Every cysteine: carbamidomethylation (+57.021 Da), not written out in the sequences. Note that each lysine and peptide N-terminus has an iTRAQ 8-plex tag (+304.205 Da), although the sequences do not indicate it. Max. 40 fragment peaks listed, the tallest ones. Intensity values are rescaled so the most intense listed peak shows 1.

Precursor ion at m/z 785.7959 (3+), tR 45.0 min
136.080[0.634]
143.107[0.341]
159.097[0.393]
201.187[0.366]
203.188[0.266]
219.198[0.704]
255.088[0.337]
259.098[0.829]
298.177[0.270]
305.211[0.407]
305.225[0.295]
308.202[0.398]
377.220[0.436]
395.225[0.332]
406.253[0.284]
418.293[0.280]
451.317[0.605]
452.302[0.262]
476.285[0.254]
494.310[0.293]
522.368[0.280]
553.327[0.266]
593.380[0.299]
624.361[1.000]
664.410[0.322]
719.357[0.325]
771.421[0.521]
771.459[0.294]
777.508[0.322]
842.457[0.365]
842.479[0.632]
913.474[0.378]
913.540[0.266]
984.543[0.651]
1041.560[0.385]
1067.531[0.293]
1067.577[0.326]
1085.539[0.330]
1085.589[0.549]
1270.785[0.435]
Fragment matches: y1 +K (451.32) | y3 +AA (593.38) | y5 +IA (777.51) | y10 (1270.79) | b1 +T (406.25) | b2 +F (553.33) | b3 +A (624.36) | b4 +F (771.42) | b5 +A (842.48) | b7 +AA (984.54) | b8 +T (1085.59) | b8-H2O (1067.58) | internal PLS (298.18) | internal PPLS (395.23) | tag ion (305.21)
Assignment: TFAFAAATPPLSVIAAAK - high, 99%
PTMs: only the fixed ones
Observed mass: 2354.366 Da

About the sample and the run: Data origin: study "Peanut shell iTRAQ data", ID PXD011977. This sample is of Arachis hypogaea origin. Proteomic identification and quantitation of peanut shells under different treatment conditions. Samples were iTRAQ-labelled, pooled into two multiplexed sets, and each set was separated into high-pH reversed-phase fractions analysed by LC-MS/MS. Sample conditions: run type: fraction series; material: shell; extract: high-pH reversed-phase peptide fraction; itraq channels: mixed treatment conditions. The peptides result from digestion with trypsin. Mass spectrometer: TripleTOF 5600.